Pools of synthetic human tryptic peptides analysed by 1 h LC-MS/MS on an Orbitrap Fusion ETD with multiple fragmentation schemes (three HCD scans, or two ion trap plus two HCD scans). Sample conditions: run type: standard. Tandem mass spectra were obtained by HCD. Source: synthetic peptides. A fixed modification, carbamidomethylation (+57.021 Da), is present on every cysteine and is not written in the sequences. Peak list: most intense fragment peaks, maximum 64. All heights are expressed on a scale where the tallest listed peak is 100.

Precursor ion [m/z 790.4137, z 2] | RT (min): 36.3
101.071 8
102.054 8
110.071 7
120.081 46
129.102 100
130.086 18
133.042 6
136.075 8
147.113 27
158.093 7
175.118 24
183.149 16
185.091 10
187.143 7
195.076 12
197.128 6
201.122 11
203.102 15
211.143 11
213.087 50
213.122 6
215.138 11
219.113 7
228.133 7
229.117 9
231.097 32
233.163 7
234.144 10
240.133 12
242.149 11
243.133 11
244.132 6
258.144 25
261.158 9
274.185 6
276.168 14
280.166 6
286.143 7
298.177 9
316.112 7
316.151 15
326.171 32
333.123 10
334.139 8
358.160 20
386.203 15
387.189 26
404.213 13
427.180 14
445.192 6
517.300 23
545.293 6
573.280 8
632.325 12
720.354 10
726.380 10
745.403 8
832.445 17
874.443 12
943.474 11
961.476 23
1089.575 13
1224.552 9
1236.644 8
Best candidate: ETIFKESLDLQEK
Certainty: 99%
PTMs: none
Calculated monoisotopic mass: 1578.8141 Da
Precursor mass error: -0.8 ppm
Intensity explained: 69%
Order not fixed by the main ion series: E1-T2, Q11-E12
Marked peaks: 129.10 y1-H2O | 213.09 b2-H2O | 120.08 imm(F) | 231.10 b2 | 326.17 b3-H2O | 147.11 y1 | 387.19 y3-NH3 | 258.14 y2-H2O | 961.48 y8 | 517.30 y4 | 130.09 y1-NH3 | 832.45 y7 | 203.10 a2 | 316.15 SLD internal | 386.20 y3-H2O | 276.17 FK internal | 404.21 y3 | 1089.58 y9 | 632.33 y5 | 215.14 TI internal | 242.15 LQ internal | 943.47 y8-H2O | 201.12 SL internal | 229.12 LD internal | 261.16 IF internal | 102.05 a1 | 101.07 imm(Q) | 745.40 y6 | 1236.64 y10 | 187.14 TI-CO internal | 233.16 IF-CO internal | 445.19 ESLD internal | 197.13 TI-H2O internal | 545.29 y9²⁺